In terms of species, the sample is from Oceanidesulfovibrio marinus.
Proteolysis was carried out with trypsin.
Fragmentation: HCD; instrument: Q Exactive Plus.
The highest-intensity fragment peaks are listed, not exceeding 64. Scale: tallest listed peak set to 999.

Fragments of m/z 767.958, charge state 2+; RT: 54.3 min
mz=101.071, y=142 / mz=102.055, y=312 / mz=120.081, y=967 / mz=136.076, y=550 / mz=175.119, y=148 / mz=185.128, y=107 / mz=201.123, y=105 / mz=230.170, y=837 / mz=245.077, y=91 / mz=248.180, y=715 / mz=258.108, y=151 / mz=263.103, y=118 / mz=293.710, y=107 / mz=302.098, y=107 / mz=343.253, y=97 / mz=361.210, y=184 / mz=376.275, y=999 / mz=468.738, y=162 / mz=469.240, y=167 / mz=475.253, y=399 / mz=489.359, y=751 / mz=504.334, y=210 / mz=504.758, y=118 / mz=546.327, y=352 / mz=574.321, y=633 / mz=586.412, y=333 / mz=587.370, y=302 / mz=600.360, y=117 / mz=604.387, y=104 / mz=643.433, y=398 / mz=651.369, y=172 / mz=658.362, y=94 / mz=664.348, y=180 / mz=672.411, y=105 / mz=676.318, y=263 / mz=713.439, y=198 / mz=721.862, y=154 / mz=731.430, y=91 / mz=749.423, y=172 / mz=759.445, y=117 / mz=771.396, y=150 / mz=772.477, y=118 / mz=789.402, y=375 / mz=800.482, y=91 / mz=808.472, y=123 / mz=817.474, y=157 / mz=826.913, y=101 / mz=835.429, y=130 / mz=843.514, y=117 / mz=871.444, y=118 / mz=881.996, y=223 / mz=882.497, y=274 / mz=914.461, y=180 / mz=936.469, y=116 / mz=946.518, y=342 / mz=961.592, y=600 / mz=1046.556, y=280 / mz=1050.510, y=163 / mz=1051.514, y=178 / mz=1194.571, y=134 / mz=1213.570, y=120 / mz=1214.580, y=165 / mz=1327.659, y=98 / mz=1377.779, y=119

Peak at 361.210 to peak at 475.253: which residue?
The spacing comes out at 114.043. That corresponds to asparagine (N), residue mass 114.043.

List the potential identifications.
[+229.1629]-MNVPFLDIK[+229.1629] 99%

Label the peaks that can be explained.
Imm-F 120.081
whole tag 230.170
b1 361.210
y1 376.275
b2 475.253
y2 489.359
a3 546.327
b3 574.321
y3 604.387
p-NH3++ 759.445
y6 961.592
b7 1046.556
Another precursor seems to contribute: [+229.1629]-DMAELFAADLQNVM[+15.9949]QK[+229.1629] [z=3] - y2 504.334, y3 651.369, b4 676.318, b5 789.402, b6 936.469